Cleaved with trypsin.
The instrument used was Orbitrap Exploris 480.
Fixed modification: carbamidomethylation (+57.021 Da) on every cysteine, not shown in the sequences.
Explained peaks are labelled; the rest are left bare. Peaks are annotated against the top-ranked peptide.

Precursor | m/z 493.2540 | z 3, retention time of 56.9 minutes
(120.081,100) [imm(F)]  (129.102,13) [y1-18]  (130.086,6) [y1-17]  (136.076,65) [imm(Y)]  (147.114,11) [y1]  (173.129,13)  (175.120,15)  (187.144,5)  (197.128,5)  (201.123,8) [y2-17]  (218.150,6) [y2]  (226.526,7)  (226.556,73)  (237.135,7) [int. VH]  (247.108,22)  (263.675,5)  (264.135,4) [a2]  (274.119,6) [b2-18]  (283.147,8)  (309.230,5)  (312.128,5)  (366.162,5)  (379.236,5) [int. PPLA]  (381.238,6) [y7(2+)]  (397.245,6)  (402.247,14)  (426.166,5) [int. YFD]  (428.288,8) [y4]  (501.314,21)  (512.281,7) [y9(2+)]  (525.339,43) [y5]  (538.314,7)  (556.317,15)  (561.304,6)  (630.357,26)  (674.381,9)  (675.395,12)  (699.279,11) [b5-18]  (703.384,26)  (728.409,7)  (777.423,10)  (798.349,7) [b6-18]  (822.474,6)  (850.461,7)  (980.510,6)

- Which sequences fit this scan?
  #1 QYYFDVHPPLAK	almost certain, 99%
Further peaks fit a co-eluting peptide: RLQASFFEVVQR, 3+, precursor 493.94. Ions: y1 175.120, y3 402.247, y4 501.314, b5 556.317, y5 630.357, y6 777.423, b7 850.461